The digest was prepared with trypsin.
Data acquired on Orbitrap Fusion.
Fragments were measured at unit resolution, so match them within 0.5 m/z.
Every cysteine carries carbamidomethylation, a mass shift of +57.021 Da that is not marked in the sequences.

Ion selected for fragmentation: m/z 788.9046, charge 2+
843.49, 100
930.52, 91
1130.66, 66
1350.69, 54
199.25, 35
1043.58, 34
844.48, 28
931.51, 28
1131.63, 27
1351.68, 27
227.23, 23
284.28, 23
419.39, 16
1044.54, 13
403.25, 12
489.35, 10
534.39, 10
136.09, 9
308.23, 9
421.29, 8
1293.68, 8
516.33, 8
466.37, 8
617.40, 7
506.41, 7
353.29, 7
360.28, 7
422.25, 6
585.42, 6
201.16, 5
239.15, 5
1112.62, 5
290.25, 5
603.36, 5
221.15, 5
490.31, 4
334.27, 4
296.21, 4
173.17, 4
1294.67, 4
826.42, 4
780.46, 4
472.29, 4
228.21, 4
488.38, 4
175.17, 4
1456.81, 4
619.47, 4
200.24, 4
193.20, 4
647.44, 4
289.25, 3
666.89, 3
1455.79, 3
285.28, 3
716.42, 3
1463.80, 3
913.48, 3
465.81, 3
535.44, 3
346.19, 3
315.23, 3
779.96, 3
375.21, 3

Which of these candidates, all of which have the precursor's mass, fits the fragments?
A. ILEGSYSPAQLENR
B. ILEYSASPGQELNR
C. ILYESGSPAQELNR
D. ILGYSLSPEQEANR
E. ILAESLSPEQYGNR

D
Matched b and y ions: 5 for A, 6 for B, 5 for C, 18 for D and 6 for E.

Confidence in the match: firm
Peak labels:
136.09,immonium Y
175.17,y1
199.25,a2
227.23,b2
284.28,b3
289.25,y2
360.28,y3
419.39,a4
465.81,y8++
472.29,y4-NH3
489.35,y4
490.31,y4 isotope
506.41,a5
516.33,b5-H2O
534.39,b5
535.44,b5 isotope
617.40,y5
619.47,a6
647.44,b6
716.42,b7-H2O
779.96,parent-H2O++
826.42,y7-NH3
843.49,y7
844.48,y7 isotope
913.48,y8-NH3
930.52,y8
931.51,y8 isotope
1043.58,y9
1044.54,y9 isotope
1112.62,y10-H2O
1130.66,y10
1131.63,y10 isotope
1293.68,y11
1294.67,y11 isotope
1350.69,y12
1351.68,y12 isotope
1463.80,y13